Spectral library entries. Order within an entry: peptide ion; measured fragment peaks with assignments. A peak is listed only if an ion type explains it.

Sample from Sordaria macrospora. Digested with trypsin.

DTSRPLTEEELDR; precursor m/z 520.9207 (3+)
[158.093, 93] <y1-NH3>,[175.119, 1000] <y1>,[189.087, 705] <a2>,[199.072, 70] <b2-H2O>,[217.081, 288] <b2>,[273.120, 90] <y2-NH3>,[290.146, 355] <y2>,[386.202, 48] <b7²⁺>,
[403.230, 656] <y3>,[460.215, 260] <b4>,[514.261, 165] <y4-H2O>,[532.271, 855] <y4>,[642.356, 154] <a6>,[661.314, 938] <y5>,[670.350, 411] <b6>,[672.841, 354] <y11²⁺>,
[753.389, 287] <b7-H2O>,[771.397, 198] <b7>,[790.354, 516] <y6>,[891.404, 167] <y7>,[900.449, 174] <b8>,[1101.535, 51] <y9>
Confidence in the match: almost certain, 99%

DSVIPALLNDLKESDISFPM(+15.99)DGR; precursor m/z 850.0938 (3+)
[185.055, 19] <b2-H2O>,[203.066, 64] <b2>,[232.140, 170] <y2>,[274.139, 41] <a3>,[282.181, 151] <int. IPA>,[284.124, 733] <b3-H2O>,[296.130, 30] <y5²⁺>,[302.134, 481] <b3>,
[343.160, 30] <int. LND>,[347.168, 11] <y3>,[387.220, 25] <a4>,[395.266, 48] <int. IPAL>,[415.219, 78] <b4>,[456.242, 10] <int. LLND>,[509.307, 25] <int. PALLN>,[527.258, 146] <y5-CH4SO>,
[591.256, 319] <y5>,[624.335, 133] <int. PALLND>,[674.320, 38] <y6-CH4SO>,[738.315, 87] <y6>,[761.358, 95] <y7-CH4SO>,[825.353, 193] <y7>,[870.382, 11] <y15²⁺>,[874.440, 72] <y8-CH4SO>,
[938.438, 111] <y8>,[989.470, 22] <y9-CH4SO>,[1053.455, 29] <y9>,[1092.555, 26] <b20-H2O²⁺>,[1115.550, 12] <y20-NH3²⁺>,[1140.508, 69] <y10>,[1205.541, 106] <y11-CH4SO>,[1269.545, 145] <y11>,
[1397.655, 108] <y12>,[1510.721, 91] <y13>,[1739.765, 16] <y15>,[2036.974, 43] <y18>,[2070.045, 661] <y19-CH4SO>,[2117.027, 96] <y19-NH3>,[2134.047, 1000] <y19>
Confidence in the match: almost certain, 99%

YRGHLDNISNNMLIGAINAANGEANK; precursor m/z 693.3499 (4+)
[228.133, 60] <int. NI>,[242.149, 30] <int. IGA>,[244.128, 17] <y2-NH3>,[261.156, 35] <y2>,[299.169, 18] <int. AIN>,[316.123, 22] <int. SNN>,[332.193, 90] <y3>,[371.687, 20] <b6²⁺>,
[428.874, 32] <b11³⁺>,[485.249, 72] <b8²⁺>,[514.245, 26] <b4>,[518.254, 102] <y5>,[519.759, 23] <b9-H2O²⁺>,[576.781, 25] <b10-H2O²⁺>,[585.784, 119] <b10²⁺>,[615.271, 40] <y6-NH3>,
[632.296, 204] <y6>,[633.802, 32] <b11-H2O²⁺>,[685.329, 24] <y7-H2O>,[686.312, 21] <y7-NH3>,[699.327, 27] <b12-H2O²⁺>,[699.814, 40] <b12-NH3²⁺>,[703.339, 376] <y7>,[742.354, 91] <b6>,
[756.351, 95] <y8-H2O>,[764.870, 292] <b13²⁺>,[774.374, 203] <y8>,[821.400, 32] <b14²⁺>,[849.918, 46] <b15²⁺>,[856.405, 180] <b7>,[871.399, 76] <y9-NH3>,[885.434, 115] <b16²⁺>,
[888.416, 358] <y9>,[969.483, 106] <b8>,[1001.492, 128] <y10>,[1129.552, 294] <y12>,[1225.600, 32] <y13-NH3>,[1242.634, 122] <y13>,[1256.607, 73] <a11>,[1267.571, 168] <b11-NH3>,
[1284.608, 1000] <b11>,[1387.645, 162] <a12>,[1415.642, 862] <b12>
Confidence in the match: almost certain, 99%

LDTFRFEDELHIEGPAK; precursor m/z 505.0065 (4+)
[155.082, 12] <int. GP>,[169.096, 19] <int. PA>,[189.087, 24] <int. DT-CO>,[201.123, 332] <a2>,[217.082, 27] <int. DT>,[218.150, 57] <y2>,[223.156, 83] <int. LH-CO>,[226.118, 19] <int. GPA>,
[229.118, 229] <b2>,[251.150, 158] <int. LH>,[297.193, 18] <y3-H2O>,[300.156, 16] <int. IEG>,[315.203, 99] <y3>,[355.160, 19] <int. EGPA>,[362.181, 38] <int. ELH-H2O>,[364.235, 21] <int. LHI>,
[372.224, 412] <y4>,[380.193, 69] <int. ELH>,[432.750, 185] <y8²⁺>,[437.216, 26] <int. HIEG>,[483.255, 120] <y5-H2O>,[488.265, 78] <y9-H2O²⁺>,[493.276, 31] <int. ELHI>,[497.273, 68] <y9²⁺>,
[501.267, 493] <y5>,[514.263, 29] <y13³⁺>,[520.253, 27] <int. DTFR>,[596.969, 570] <y15³⁺>,[614.352, 785] <y6>,[635.311, 758] <y16³⁺>,[751.410, 1000] <y7>,[864.490, 47] <y8>,
[1125.519, 96] <a9>,[1135.504, 168] <b9-H2O>,[1153.517, 896] <b9>,[1403.670, 215] <b11>
Confidence in the match: almost certain, 99%

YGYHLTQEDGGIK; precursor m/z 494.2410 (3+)
[102.054, 20] <imm E>,[110.072, 175] <imm H>,[129.102, 103] <y1-H2O>,[130.086, 83] <y1-NH3>,[136.075, 1000] <imm Y>,[147.113, 133] <y1>,[193.098, 38] <a2>,[221.092, 29] <b2>,
[223.155, 33] <int. HL-CO>,[230.114, 11] <int. TQ>,[251.150, 68] <int. HL>,[260.197, 33] <y2>,[273.134, 10] <int. YH-CO>,[301.128, 59] <int. YH>,[317.219, 29] <y3>,[358.150, 212] <int. GYH>,
[364.682, 12] <y7-H2O²⁺>,[374.239, 201] <y4>,[414.212, 14] <int. YHL>,[471.231, 68] <int. GYHL>,[489.266, 122] <y5>,[521.213, 64] <b4>,[549.282, 109] <y10²⁺>,[600.293, 46] <y6-H2O>,
[606.300, 18] <a5>,[618.306, 129] <y6>,[630.817, 16] <y11²⁺>,[634.296, 33] <b5>,[650.313, 18] <y12-H2O²⁺>,[650.807, 31] <y12-NH3²⁺>,[717.332, 58] <b6-H2O>,[728.362, 27] <y7-H2O>,
[729.339, 110] <y7-NH3>,[735.341, 34] <b6>,[746.367, 61] <y7>,[847.415, 223] <y8>,[942.482, 22] <y9-H2O>,[943.470, 43] <y9-NH3>,[960.499, 156] <y9>,[1079.543, 65] <y10-H2O>,
[1317.641, 157] <y12>
Confidence in the match: almost certain, 99%